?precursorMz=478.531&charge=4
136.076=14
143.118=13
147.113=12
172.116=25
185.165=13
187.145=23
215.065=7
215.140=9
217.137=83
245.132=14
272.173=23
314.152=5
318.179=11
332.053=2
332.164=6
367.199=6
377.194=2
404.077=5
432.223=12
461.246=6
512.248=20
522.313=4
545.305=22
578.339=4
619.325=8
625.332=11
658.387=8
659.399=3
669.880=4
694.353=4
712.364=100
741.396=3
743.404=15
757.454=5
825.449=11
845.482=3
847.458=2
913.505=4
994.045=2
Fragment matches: 147.11 [y1]; 318.18 [y4]; 432.22 [y5]; 545.31 [y6]; 658.39 [y7]; 757.45 [y8]; 913.51 [b8]; 845.48 [b16-H2O(2+)]
Proposed peptide: IKDKVNTNLQVILNGGGK (0.90)
Mods: none; Formula: C83H147N25O26; Calculated mass: 1910.0949 Da; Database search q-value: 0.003; Protein match: Acyl-CoA synthetase (PF3D7_0731600, Q8I6Z1); Protein positions: 439-456; Precursor neutral mass: 1910.095 Da; Stretches of unproven order: I1-N8, L9-Q10

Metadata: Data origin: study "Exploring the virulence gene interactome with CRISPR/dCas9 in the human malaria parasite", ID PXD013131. The sample derives from Plasmodium falciparum 3D7. Conditions of this sample: strain: 3D7. The proteins had been digested by trypsin. Peptides were fragmented with HCD and the spectra were recorded on Q Exactive HF-X.